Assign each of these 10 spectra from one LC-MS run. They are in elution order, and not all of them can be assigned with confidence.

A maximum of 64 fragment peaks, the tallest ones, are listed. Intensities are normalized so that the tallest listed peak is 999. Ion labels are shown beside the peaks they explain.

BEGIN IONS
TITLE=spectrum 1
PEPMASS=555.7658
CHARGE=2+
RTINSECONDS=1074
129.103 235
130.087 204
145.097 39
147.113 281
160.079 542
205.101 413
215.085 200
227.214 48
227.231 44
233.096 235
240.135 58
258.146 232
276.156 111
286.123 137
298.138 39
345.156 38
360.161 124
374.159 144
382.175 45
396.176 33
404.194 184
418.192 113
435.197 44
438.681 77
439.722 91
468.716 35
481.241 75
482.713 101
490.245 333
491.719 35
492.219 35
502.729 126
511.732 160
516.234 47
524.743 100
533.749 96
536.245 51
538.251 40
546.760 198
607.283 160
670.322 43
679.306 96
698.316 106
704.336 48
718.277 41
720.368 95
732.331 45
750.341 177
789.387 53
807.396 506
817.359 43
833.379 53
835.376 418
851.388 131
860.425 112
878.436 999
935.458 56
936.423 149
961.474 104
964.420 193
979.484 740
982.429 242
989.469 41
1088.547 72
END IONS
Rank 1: no reliable match

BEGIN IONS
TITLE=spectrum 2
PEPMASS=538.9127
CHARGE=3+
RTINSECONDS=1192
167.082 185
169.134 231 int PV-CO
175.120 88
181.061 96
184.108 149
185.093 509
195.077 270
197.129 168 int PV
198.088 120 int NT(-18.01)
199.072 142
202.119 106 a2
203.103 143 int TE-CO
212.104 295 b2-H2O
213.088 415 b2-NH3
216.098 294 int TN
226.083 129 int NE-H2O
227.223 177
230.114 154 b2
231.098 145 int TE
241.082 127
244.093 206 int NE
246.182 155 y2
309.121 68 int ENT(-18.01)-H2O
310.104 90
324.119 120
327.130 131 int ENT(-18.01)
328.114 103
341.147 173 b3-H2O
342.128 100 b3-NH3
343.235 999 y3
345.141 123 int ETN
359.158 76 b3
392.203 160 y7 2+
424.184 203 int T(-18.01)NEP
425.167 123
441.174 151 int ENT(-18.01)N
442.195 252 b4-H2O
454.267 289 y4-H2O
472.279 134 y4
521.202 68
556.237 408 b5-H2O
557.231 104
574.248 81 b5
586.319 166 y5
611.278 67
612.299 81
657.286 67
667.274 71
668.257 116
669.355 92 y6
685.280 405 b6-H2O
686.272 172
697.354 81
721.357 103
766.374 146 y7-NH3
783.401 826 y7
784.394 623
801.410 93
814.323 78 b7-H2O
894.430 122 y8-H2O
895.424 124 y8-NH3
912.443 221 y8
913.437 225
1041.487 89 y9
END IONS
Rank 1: QTETNEENT(-18.01)NEPVK
Est. probability: 75%
Lower-ranked matches: QTET(-18.01)NEENTNEPVK [5%]; QTETNE(-18.01)ENTNEPVK [5%]
The doubt is over which residue is modified.

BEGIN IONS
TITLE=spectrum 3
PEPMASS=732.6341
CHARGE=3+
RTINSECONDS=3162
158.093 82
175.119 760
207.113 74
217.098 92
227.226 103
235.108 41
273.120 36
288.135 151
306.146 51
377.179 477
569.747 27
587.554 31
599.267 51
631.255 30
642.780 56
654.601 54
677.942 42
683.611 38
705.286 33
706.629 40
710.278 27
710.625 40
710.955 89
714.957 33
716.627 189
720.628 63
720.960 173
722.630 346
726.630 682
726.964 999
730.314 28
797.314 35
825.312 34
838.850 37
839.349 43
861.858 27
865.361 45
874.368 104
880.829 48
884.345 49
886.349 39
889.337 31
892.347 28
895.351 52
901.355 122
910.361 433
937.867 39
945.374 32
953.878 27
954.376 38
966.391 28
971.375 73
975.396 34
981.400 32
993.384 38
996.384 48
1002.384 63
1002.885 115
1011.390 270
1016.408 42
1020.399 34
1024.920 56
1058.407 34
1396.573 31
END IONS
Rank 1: no peptide assigned

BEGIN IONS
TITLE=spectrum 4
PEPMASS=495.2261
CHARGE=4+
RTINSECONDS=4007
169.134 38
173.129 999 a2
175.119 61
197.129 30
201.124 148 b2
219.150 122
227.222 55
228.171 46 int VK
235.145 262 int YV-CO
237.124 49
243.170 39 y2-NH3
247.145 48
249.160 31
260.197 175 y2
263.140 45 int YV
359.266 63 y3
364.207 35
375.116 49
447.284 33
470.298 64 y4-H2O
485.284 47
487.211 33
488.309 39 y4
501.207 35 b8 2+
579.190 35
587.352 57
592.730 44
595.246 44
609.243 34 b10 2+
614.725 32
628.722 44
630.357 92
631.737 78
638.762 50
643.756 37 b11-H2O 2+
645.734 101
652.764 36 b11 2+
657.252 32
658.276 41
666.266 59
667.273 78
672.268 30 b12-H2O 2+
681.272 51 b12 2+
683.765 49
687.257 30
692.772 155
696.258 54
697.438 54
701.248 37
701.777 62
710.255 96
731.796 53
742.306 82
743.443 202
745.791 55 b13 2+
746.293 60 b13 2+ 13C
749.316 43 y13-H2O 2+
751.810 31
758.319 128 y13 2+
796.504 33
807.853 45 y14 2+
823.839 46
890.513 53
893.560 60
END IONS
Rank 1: SLYVAEYHSESGEEVKL plus a calcium ion in place of two protons (+37.947 Da), site not determined
Est. probability: 90%

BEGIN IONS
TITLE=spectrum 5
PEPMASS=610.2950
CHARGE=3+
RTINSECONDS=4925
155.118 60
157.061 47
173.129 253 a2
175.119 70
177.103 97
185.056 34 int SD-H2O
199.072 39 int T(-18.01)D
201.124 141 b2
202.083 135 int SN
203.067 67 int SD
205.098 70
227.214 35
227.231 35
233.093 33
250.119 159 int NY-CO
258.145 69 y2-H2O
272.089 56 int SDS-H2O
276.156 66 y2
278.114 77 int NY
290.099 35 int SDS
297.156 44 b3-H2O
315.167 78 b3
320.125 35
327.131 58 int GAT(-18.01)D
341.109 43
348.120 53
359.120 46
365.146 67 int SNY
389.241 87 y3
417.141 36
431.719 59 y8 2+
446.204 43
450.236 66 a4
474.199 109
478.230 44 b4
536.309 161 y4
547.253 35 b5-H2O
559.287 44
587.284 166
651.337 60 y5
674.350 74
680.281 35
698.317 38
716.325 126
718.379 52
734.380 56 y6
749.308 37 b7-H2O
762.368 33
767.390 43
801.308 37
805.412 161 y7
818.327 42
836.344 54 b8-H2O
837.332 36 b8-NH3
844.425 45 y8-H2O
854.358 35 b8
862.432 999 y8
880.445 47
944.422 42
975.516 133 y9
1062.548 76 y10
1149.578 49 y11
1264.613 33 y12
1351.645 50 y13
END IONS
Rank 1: LSNYSDSSIGAT(-18.01)DFLEK
Est. probability: 90%

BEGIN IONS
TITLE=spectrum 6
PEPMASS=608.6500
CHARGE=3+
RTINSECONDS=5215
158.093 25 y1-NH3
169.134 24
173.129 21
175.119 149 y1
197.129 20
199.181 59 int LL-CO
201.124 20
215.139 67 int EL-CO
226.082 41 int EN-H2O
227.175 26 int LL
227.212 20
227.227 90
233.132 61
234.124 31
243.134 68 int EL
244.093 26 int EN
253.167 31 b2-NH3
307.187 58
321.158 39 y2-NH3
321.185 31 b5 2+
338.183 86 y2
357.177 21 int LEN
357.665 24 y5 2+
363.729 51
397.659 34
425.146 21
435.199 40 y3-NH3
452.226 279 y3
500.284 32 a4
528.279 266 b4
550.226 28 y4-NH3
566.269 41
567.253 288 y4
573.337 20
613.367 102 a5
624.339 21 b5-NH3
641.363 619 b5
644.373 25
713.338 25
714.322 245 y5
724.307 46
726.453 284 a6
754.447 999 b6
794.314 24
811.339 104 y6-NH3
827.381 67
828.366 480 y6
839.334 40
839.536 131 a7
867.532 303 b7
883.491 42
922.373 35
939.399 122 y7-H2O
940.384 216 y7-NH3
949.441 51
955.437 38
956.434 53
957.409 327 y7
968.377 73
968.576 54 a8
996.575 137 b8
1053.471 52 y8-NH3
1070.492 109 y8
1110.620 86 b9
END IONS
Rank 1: LREELLLENFN(+0.98)NYR
Est. probability: 98%

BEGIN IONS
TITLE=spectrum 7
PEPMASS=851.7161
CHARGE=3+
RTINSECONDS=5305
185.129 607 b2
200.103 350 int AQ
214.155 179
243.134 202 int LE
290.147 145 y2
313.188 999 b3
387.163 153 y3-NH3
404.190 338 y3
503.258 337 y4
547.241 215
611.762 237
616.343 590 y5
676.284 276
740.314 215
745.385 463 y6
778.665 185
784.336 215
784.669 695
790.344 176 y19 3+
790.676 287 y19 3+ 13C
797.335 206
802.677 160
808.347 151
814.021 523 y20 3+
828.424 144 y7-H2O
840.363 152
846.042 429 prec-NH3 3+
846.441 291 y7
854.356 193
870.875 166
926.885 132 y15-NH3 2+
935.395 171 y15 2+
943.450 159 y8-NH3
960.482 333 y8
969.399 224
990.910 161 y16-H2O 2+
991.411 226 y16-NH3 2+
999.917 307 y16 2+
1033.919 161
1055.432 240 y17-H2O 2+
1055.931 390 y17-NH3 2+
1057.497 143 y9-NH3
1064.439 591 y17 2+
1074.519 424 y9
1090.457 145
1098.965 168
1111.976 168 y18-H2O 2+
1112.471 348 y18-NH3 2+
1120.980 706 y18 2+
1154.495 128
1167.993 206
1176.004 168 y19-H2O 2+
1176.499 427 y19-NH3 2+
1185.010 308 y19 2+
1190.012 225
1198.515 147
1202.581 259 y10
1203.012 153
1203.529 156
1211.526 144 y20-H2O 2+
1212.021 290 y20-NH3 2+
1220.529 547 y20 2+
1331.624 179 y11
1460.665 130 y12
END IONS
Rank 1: IAQLEEELEEEQNNTELVNDR plus a calcium ion in place of two protons (+37.947 Da), site not determined
Est. probability: 90%

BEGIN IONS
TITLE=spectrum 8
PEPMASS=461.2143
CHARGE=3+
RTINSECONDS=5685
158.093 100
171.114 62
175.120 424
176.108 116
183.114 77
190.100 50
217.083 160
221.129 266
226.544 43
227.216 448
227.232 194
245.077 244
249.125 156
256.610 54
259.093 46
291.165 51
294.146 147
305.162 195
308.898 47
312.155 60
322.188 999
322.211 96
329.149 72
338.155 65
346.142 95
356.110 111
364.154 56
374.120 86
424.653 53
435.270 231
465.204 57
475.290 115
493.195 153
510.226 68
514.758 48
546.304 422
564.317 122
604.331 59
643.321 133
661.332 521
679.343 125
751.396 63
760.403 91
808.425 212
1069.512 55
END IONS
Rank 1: no peptide assigned

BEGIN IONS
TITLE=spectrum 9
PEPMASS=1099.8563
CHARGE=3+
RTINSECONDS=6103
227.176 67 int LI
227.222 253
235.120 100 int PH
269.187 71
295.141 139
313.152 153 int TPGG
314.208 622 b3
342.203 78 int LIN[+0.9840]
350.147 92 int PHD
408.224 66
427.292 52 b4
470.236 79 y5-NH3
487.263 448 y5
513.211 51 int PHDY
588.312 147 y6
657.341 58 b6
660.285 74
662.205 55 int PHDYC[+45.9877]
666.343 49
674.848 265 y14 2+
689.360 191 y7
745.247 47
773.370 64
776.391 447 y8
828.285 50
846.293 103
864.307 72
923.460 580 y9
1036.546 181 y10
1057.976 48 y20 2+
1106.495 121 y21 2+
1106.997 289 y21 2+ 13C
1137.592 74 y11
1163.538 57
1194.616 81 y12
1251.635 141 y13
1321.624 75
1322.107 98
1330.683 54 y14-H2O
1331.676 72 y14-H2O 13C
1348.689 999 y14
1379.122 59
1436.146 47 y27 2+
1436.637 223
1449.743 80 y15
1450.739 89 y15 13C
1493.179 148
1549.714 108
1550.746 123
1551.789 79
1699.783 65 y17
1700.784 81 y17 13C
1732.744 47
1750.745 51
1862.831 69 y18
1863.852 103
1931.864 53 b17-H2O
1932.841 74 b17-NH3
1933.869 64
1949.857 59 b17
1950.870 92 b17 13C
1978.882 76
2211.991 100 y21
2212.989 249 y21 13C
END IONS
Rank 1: TVLIN[+0.9840]DSTQLPHDYC[+45.9877]TTPGGTLFSTTPGGTR
Est. probability: 50%
Lower-ranked matches: TVLINDSTQ[+0.9840]LPHDYC[+45.9877]TTPGGTLFSTTPGGTR [20%]
The doubt is over which residue is modified.

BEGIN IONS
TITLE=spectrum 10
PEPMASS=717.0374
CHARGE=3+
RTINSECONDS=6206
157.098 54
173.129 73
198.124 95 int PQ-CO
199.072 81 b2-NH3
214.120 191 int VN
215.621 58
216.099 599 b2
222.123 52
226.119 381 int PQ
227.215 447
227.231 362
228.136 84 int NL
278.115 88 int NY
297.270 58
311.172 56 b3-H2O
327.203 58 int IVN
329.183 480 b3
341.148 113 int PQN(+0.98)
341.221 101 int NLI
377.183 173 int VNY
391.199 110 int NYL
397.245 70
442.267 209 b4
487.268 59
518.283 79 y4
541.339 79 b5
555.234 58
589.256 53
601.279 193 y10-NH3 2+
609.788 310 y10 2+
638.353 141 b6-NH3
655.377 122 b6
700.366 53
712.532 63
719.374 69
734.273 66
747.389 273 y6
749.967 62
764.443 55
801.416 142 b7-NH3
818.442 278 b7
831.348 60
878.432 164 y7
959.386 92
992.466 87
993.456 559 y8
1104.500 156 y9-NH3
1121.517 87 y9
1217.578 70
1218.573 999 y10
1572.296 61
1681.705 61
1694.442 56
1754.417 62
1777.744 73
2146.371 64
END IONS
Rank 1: TNLIVNYLPQN(+0.98)MTQEELK
Est. probability: 95%

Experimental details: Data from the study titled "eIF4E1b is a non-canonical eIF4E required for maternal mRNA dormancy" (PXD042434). The sample is from Danio rerio. The protease used was trypsin. Fragmentation was carried out by HCD.